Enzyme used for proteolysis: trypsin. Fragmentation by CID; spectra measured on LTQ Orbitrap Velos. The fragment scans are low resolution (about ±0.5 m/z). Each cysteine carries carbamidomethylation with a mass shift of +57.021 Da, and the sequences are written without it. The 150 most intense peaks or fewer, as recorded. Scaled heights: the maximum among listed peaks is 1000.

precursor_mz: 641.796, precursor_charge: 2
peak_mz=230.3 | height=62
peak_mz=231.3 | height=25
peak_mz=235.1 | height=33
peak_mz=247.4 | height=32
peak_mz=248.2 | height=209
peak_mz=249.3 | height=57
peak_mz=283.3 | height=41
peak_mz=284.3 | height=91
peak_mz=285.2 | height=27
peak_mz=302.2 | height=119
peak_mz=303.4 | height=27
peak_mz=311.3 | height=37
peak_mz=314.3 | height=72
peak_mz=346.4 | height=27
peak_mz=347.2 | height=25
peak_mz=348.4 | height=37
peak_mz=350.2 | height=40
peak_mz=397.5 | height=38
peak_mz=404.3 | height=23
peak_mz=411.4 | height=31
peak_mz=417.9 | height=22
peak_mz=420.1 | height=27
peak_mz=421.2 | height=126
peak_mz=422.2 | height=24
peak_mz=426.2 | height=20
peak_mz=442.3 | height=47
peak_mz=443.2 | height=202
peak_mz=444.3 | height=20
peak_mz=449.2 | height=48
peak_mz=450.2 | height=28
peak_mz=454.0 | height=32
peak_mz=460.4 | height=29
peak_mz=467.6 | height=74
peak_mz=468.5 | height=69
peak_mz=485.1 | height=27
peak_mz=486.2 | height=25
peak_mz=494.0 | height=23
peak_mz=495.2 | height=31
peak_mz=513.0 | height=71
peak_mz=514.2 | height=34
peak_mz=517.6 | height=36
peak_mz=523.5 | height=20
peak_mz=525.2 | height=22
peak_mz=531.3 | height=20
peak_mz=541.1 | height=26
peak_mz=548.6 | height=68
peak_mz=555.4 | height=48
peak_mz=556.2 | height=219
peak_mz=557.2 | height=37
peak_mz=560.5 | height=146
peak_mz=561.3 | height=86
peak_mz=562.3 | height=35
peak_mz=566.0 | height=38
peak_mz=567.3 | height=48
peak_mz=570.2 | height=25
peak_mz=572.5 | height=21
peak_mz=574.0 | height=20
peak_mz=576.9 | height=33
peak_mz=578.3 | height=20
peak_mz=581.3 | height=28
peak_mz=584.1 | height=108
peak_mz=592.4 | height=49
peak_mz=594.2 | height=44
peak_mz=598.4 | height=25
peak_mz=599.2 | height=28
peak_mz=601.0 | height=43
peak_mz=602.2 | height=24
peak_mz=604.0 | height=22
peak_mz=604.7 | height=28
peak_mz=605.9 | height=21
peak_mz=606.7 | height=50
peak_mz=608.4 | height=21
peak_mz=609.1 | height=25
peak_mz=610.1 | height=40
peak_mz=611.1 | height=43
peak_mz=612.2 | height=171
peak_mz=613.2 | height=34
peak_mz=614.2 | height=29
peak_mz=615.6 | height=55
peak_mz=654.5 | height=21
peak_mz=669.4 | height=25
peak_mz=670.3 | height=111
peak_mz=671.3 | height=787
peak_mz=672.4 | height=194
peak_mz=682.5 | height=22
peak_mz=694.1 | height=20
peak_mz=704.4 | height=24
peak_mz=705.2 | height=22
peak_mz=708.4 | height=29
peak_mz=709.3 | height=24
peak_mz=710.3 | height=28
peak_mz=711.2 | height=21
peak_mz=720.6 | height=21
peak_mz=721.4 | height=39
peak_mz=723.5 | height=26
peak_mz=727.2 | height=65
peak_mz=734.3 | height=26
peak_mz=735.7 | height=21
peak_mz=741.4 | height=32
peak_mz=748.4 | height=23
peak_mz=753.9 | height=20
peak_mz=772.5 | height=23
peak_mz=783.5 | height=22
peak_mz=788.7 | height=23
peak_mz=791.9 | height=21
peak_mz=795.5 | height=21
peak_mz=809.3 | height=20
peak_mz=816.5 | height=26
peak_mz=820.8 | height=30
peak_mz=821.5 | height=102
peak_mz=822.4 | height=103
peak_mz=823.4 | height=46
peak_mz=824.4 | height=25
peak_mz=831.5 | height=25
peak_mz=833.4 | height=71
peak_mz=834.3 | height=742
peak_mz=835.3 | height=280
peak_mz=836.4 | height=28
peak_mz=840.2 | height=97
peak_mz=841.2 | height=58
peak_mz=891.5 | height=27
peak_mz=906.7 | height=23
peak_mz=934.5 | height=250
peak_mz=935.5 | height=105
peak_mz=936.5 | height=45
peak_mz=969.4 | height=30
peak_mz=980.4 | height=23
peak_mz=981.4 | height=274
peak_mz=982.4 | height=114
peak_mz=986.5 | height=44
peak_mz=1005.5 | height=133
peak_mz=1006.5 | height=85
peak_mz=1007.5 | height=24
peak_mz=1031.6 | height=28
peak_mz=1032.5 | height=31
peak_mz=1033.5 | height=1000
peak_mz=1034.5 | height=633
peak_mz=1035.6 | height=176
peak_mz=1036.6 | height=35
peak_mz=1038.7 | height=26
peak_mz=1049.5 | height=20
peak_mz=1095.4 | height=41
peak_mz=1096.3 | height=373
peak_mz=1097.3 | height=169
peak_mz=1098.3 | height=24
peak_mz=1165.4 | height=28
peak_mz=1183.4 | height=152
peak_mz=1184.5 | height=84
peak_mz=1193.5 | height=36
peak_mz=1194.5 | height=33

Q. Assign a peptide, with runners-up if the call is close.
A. VSDFYDIEER[Label:13C(6)15N(4)] (very high, 99%)

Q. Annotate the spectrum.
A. 443.2 -> y(3); 556.2 -> y(4); 671.3 -> y(5); 834.3 -> y(6); 981.4 -> y(7); 1096.3 -> y(8); 1183.4 -> y(9); 302.2 -> b(3); 449.2 -> b(4); 612.2 -> b(5); 727.2 -> b(6); 840.2 -> b(7); 969.4 -> b(8); 594.2 -> b(5)-H2O; 421.2 -> a(4); 444.3 -> y(3) isotope; 557.2 -> y(4) isotope; 613.2 -> b(5) isotope; 672.4 -> y(5) isotope; 835.3 -> y(6) isotope; 841.2 -> b(7) isotope; 982.4 -> y(7) isotope; 1097.3 -> y(8) isotope; 1184.5 -> y(9) isotope

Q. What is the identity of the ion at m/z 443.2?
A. m/z 443.2 is assigned as y(3), that is, the last 3 residues (EER), charge 1+.